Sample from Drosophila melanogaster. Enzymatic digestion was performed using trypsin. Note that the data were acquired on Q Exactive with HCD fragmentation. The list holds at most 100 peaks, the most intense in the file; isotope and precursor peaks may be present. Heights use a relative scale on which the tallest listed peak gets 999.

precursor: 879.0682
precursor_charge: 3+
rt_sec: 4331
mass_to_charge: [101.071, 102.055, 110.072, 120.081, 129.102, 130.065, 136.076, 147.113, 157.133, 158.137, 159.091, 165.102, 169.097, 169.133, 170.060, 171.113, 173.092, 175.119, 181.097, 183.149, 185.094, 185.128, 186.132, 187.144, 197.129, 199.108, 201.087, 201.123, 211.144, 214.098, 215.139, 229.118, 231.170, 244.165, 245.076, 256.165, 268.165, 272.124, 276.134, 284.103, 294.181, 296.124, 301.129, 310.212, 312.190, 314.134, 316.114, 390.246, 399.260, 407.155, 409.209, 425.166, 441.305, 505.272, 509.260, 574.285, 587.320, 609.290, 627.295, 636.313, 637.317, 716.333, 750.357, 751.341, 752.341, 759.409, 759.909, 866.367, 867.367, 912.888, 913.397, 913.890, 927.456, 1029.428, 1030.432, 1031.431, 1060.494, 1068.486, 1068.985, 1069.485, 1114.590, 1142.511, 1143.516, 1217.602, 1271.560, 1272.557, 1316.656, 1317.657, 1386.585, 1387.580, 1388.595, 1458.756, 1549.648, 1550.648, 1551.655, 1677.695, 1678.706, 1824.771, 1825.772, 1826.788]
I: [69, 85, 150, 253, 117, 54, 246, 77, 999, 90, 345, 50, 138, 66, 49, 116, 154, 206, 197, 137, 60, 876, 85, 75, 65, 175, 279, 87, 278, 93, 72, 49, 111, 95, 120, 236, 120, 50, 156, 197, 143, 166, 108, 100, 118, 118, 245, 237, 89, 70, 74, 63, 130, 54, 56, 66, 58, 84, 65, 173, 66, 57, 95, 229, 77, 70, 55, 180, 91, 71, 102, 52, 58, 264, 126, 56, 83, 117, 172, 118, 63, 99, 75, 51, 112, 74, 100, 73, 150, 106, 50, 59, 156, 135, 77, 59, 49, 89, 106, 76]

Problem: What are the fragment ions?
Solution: 157.133 (a2) | 185.128 (b2) | 201.087 (internal AE) | 1029.428 (y8) | 120.081 (immonium F) | 136.076 (immonium Y) | 316.114 (internal AED) | 390.246 (y3) | 256.165 (b3) | 751.341 (y6) | 175.119 (y1) | 181.097 (internal PT-H2O) | 866.367 (y7) | 199.108 (internal PT) | 636.313 (y5) | 1068.985 (y17++ 13C) | 296.124 (internal DPT-H2O) | 1549.648 (y12) | 276.134 (internal FQ) | 173.092 (internal AE-CO) | 1386.585 (y11) | 294.181 (internal PTI-H2O) | 1550.648 (y12 13C) | 1030.432 (y8 13C) | 245.076 (internal ED) | 314.134 (internal DPT) | 1069.485 (y17++ 13C2) | 312.190 (internal PTI) | 1068.486 (y17++) | 171.113 (internal PT-CO) | 1271.560 (y10) | 1387.580 (y11 13C) | 1825.772 (y14 13C) | 913.397 (y14++ 13C) | 1142.511 (y9) | 867.367 (y7 13C) | 158.137 (a2 13C) | 1824.771 (y14) | 102.055 (immonium E) | 186.132 (b2 13C) | 752.341 (y6 13C) | 1551.655 (y12 13C2) | 1826.788 (y14 13C2) | 1143.516 (y9 13C) | 187.144 (internal TI-CO) | 1272.557 (y10 13C) | 215.139 (internal TI) | 912.888 (y14++) | 407.155 (internal QYD) | 101.071 (immonium Q) | 637.317 (y5 13C) | 197.129 (internal TI-H2O) | 1677.695 (y13) | 587.320 (internal PTIFQ) | 1031.431 (y8 13C2) | 505.272 (y4) | 1388.595 (y11 13C2) | 1678.706 (y13 13C)

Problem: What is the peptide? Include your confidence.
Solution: ALAEDPTIFQYDELYDDMDSKR
Match confidence: 0.99

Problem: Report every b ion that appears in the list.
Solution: b2 and b3.

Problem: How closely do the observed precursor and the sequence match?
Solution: With a calculated m/z of 879.0671, the error comes to +1.2 ppm.

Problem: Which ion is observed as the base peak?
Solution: That peak, m/z 157.133, is a2: the first 2 residues (AL), charge 1+, minus CO.